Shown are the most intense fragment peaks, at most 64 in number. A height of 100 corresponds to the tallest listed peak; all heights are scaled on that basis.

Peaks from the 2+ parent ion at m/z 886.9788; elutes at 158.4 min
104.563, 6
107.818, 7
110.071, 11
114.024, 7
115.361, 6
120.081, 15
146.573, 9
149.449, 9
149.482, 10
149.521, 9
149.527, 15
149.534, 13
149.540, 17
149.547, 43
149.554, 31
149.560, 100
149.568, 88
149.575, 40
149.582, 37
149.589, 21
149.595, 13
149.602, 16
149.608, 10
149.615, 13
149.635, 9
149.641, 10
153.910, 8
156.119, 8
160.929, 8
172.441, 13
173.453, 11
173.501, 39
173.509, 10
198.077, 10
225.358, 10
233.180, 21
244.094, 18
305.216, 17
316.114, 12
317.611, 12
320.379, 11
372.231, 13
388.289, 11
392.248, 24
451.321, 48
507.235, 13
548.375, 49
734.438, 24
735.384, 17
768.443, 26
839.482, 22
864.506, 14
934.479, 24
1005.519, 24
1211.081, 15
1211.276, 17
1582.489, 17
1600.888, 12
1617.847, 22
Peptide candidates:
* [+304.2071]-SVEDAQAWMK[+304.2071] [firm]
PTMs: a TMTpro tag on the N-terminus and a TMTpro tag on K10 | Elemental formula: C66[13C]14H127N15[15N]4O23S | Precursor mass error: +0.4 ppm | Intensity explained: 17% | Protein match: Nesprin-3 (Syne3, Q4FZC9) | Organism: Mus musculus | Precursor neutral mass: 1771.943 Da
Peak labels: {"intact tag": 305.216, "b1": 392.248, "y1": 451.321, "b4": 735.384, "y3": 768.443, "y4": 839.482, "b6": 934.479, "b7": 1005.519}

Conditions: Derived from Mus musculus. The proteins had been digested by trypsin. Recorded with HCD fragmentation (instrument: Orbitrap Fusion).